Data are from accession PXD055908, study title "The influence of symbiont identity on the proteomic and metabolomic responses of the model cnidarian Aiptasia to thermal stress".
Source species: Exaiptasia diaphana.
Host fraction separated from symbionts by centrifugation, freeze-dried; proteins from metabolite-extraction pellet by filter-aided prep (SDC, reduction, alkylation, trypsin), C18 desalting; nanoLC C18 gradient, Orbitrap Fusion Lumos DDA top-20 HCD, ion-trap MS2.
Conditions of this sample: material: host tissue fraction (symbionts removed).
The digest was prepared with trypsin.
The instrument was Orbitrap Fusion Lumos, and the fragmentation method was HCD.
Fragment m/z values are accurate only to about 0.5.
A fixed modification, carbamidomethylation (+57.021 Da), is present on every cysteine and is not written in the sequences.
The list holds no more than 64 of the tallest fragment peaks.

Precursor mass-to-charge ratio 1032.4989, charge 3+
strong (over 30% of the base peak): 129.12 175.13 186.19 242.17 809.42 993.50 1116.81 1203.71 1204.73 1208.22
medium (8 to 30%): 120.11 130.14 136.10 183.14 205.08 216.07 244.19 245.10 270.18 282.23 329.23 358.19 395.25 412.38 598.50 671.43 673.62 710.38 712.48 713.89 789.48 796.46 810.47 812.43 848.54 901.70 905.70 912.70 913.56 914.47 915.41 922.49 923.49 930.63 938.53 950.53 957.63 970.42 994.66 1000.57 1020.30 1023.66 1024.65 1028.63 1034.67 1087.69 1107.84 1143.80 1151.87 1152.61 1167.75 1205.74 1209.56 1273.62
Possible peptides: no confident match